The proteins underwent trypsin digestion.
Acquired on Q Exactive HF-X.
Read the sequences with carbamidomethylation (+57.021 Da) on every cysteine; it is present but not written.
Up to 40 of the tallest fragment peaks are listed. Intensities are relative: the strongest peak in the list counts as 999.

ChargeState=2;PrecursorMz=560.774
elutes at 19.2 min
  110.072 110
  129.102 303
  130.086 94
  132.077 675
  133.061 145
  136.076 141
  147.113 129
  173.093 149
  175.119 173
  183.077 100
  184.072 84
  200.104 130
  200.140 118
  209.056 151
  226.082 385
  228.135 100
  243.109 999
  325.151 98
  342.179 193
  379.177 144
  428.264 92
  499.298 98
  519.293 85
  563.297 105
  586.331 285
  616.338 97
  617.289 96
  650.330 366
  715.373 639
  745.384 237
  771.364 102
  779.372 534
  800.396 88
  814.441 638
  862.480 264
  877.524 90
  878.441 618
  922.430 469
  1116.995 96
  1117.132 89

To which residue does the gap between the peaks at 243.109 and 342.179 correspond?
It works out to 99.070, which fits valine (V) (residue mass 99.068).

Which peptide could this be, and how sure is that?
NQVESAIGM(ox)R (confidence 99%)

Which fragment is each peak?
  175.119 y1 +R
  379.177 y3 +GM(ox)
  563.297 y5 +AI
  650.330 y6 +S
  779.372 y7 +E
  878.441 y8 +V
  243.109 b2 +NQ
  342.179 b3 +V
  428.264 y4-CH4SO
  499.298 y5-CH4SO
  586.331 y6-CH4SO
  715.373 y7-CH4SO
  814.441 y8-CH4SO
  226.082 b2-NH3
  325.151 b3-NH3

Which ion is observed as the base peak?
What appears at m/z 243.109 is b2, namely the first 2 residues (NQ), charge 1+.

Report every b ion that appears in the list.
b2 and b3.

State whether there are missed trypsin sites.
No missed sites.